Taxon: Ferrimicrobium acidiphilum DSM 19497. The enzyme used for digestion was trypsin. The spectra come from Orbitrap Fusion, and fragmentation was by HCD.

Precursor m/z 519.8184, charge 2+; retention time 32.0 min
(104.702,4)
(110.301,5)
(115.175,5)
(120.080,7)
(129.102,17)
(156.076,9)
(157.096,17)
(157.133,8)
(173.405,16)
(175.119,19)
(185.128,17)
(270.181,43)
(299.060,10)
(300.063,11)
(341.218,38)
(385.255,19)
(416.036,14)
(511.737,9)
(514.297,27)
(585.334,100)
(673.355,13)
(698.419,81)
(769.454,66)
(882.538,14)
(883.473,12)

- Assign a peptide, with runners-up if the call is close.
  GVLAIAEPLR
Conf.: 99%
Next best: none close

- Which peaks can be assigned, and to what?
  129.10 -> a2, 157.10 -> b2, 157.13 -> int LA-CO, 175.12 -> y1, 185.13 -> int LA, 270.18 -> b3, 341.22 -> b4, 385.26 -> y3, 514.30 -> y4, 585.33 -> y5, 698.42 -> y6, 769.45 -> y7, 882.54 -> y8

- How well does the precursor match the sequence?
  The deviation from the calculated m/z of 519.8189 is -1.0 ppm.

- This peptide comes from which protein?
  23S rRNA (Guanosine-2'-O-)-methyltransferase RlmB (rlmB, A0A0D8FVL4), residues 72 to 81.